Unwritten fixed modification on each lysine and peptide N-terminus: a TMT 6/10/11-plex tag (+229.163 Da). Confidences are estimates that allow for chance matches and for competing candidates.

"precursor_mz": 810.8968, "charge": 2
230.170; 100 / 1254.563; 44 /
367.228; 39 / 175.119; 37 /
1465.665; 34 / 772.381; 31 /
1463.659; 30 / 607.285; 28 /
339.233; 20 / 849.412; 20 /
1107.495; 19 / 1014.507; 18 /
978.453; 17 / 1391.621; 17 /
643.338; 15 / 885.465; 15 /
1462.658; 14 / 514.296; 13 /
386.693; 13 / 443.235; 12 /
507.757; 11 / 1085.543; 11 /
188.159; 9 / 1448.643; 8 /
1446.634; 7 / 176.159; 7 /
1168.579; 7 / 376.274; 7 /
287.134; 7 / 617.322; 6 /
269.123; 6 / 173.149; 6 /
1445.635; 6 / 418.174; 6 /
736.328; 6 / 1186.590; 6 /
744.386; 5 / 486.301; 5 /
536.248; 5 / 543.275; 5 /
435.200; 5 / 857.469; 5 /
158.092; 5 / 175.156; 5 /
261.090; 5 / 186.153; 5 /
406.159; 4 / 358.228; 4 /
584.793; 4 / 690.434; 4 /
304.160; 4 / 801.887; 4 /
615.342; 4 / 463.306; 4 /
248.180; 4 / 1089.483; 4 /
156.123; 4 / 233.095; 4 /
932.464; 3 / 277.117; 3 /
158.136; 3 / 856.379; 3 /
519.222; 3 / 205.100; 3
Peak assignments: 175.119: y1; 304.160: y2; 435.200: y3; 536.248: y4; 607.285: y5; 736.328: y6; 849.412: y7; 978.453: y8; 1107.495: y9; 1254.563: y10; 367.228: b1; 514.296: b2; 643.338: b3; 772.381: b4; 885.465: b5; 443.235: b5(2+); 1014.507: b6; 507.757: b6(2+); 1085.543: b7; 543.275: b7(2+); 1186.590: b8; 158.092: y1-17; 287.134: y2-17; 418.174: y3-17; 519.222: y4-17; 1089.483: y9-18; 1168.579: b8-18; 584.793: b8-18(2+); 339.233: a1; 486.301: a2; 615.342: a3; 744.386: a4; 857.469: a5; 801.887: parent-18(2+); 205.100: int(TM-28); 233.095: int(TM); 261.090: int(ME); 277.117: int(FE); 406.159: int(FEE); 230.170: whole tag
First choice: HFEELEATMER (very high, 99%)
Molecular formula: C67[13C]4H110N17[15N]O23S; Calculated mass: 1619.7816 Da; Mass error: -1.6 ppm; Share of listed intensity explained: 73%; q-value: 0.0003; Taxon: Drosophila melanogaster; Order not shown by the fragments: none

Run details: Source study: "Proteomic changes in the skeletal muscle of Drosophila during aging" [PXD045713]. Species sampled: Drosophila melanogaster. Experimental condition: run type: fraction series; strain: w1118; material: thorax (skeletal muscle), male; mixed conditions: age 1 week and 8 weeks; fraction: 3. For digestion, trypsin was used. Acquired on Orbitrap Fusion with HCD.